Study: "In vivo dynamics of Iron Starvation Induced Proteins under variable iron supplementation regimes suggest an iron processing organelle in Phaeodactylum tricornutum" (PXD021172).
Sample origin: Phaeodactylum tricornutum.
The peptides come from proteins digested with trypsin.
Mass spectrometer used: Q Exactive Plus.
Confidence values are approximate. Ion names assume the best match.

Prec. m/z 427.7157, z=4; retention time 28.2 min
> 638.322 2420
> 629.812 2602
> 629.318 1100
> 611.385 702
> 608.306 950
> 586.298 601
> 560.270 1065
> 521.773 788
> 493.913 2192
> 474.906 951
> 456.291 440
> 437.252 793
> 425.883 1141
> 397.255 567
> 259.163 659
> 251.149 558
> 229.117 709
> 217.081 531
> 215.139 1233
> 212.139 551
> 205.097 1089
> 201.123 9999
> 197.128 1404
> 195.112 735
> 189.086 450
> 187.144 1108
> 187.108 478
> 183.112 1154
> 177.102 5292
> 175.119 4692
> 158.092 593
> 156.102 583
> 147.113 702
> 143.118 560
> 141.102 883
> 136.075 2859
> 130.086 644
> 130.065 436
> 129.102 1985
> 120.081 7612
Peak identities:
- y1, 175.119
- y4^2, 259.163
- y7^2, 437.252
- y11^2, 638.322
- y11^3, 425.883
- y12^3, 474.906
- y13^3, 493.913
- b2, 229.117
- y1-17, 158.092
- y9-17^2, 521.773
- y10-17^2, 586.298
- y11-18^2, 629.318
- y11-17^2, 629.812
- a2, 201.123
- GF-28 internal, 177.102
- SV internal, 187.108
- SE-28 internal, 189.086
- GF internal, 205.097
- SE internal, 217.081
- immonium F, 120.081
Proposed peptide: DLGFSEADRAESVRR (highly likely, 90%)
Mods: none
Formula: C70H114N24O26
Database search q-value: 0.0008
Taxon: Phaeodactylum tricornutum